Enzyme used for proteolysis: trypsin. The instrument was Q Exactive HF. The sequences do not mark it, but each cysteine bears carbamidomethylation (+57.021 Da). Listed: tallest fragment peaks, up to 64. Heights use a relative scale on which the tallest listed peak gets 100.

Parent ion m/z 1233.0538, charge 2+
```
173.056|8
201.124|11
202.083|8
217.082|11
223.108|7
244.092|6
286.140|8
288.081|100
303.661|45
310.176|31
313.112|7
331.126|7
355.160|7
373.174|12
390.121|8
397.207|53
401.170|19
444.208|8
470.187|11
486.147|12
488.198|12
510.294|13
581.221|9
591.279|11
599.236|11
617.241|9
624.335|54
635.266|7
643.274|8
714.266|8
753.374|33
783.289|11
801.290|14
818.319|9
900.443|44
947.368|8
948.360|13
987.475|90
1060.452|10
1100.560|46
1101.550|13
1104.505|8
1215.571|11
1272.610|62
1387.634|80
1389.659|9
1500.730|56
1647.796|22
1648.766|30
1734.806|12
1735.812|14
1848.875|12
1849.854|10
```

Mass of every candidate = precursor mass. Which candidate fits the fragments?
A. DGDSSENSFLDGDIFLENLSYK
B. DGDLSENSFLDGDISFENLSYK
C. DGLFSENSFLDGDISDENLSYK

Answer: B
The number of matched b and y ions is 7 for A, 21 for B and 7 for C.

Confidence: near certain, 99%
Fragment ions: y2 at 310.18; y3 at 397.21; y4 at 510.29; y5 at 624.34; y6 at 753.37; y7 at 900.44; y8 at 987.48; y9 at 1100.56; y10 at 1215.57; y11 at 1272.61; y12 at 1387.63; y13 at 1500.73; y14 at 1647.80; y15 at 1734.81; y16 at 1848.88; b2 at 173.06; b3 at 288.08; b4 at 401.17; b5 at 488.20; b6 at 617.24; b8 at 818.32; b5-H2O at 470.19; b6-H2O at 599.24; b7-NH3 at 714.27; b8-NH3 at 801.29; b9-H2O at 947.37; b9-NH3 at 948.36; b10-H2O at 1060.45; a4 at 373.17; internal LS at 201.12; internal NS at 202.08; internal SE at 217.08; internal EN at 244.09; internal GDL at 286.14; internal SEN-H2O at 313.11; internal SEN at 331.13; internal LSEN at 444.21; y15 iso1 at 1735.81